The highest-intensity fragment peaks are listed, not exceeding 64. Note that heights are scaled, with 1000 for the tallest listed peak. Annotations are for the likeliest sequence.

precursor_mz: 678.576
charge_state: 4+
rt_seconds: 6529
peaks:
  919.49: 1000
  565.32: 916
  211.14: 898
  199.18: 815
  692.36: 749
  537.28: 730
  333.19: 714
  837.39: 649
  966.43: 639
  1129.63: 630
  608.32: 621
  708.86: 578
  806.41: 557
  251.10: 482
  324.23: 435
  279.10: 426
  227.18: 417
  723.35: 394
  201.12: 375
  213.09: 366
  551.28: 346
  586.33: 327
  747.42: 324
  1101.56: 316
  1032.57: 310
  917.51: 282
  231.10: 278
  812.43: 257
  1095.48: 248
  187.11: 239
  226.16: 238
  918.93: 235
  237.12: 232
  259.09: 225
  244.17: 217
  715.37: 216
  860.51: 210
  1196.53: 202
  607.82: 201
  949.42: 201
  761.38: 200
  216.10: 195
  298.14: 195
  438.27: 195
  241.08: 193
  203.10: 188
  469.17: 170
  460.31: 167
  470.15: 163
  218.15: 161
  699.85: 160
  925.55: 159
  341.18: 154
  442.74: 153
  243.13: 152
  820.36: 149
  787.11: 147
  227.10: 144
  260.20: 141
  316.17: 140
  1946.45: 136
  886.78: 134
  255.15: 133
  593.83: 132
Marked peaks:
mz,ion
333.19,y2 +WK
537.28,y4 +GF
608.32,y5 +A
723.35,y6 +D
837.39,y7 +N
966.43,y8 +E
1095.48,y9 +E
1196.53,y10 +T
226.16,b2 +KP
341.18,b3 +D
1101.56,b9
551.28,b9^2+
607.82,b10^2+ +L
708.86,b12^2+ +SD
316.17,y2-17
820.36,y7-17
699.85,b12-18^2+
Top candidate: KPDKFNEELLSDVTEENDAGFWK
Probability correct: 99%
Mods: none; Calculated monoisotopic mass: 2710.2762 Da; Intensity explained: 30%; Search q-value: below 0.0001; Protein: UDP-glucose ceramide glucosyltransferase-like 1 (uggt1, A0A8C4EMN8); Location: 1207-1229; Organism: Dicentrarchus labrax; Neutral mass: 2710.275 Da

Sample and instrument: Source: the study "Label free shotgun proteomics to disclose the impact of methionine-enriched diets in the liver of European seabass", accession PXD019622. This sample is of Dicentrarchus labrax origin. The sample: material: liver; time: 85 days of feeding. Digestion protease: trypsin. Acquired on Q Exactive.